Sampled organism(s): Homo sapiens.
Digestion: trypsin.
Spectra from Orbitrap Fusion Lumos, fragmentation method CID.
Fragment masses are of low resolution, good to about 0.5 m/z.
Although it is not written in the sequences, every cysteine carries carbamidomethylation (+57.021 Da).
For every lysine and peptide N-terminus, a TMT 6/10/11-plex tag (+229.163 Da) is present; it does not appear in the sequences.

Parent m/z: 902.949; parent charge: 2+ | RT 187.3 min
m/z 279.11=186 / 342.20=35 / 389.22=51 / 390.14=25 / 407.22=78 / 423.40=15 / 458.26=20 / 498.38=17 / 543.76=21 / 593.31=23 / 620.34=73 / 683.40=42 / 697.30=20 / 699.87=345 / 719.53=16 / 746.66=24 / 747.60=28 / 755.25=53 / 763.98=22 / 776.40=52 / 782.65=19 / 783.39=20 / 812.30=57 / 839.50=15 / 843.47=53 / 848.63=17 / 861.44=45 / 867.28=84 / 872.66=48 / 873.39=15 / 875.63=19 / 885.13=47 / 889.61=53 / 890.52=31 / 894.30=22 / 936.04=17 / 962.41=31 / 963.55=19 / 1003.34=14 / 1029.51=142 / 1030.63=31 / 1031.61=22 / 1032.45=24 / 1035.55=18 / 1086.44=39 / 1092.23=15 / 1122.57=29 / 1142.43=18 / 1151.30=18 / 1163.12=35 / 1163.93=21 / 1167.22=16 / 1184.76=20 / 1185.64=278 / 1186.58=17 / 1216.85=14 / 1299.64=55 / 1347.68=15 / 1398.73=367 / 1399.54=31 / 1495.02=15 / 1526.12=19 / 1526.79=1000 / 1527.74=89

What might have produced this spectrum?
* LDPQCWGVNVQPY 99%

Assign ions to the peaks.
279.11 [y2], 407.22 [y3], 620.34 [y5], 776.40 [y7], 962.41 [y8], 1122.57 [y9], 458.26 [b2], 683.40 [b4], 843.47 [b5], 1029.51 [b6], 1086.44 [b7], 1185.64 [b8], 1299.64 [b9], 1398.73 [b10], 1526.79 [b11], 389.22 [y3-H2O], 963.55 [y8 iso1], 1030.63 [b6 iso1], 1186.58 [b8 iso1], 1399.54 [b10 iso1], 1527.74 [b11 iso1]

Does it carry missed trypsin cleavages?
None present.

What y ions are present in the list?
y2, y3, y5, y7, y8 and y9.

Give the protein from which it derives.
Serine hydroxymethyltransferase, cytosolic (SHMT1, P34896), residues 106 to 118.

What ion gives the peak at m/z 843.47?
m/z: 843.47 | Ion: b5 | Description: the first 5 residues (LDPQC), charge 1+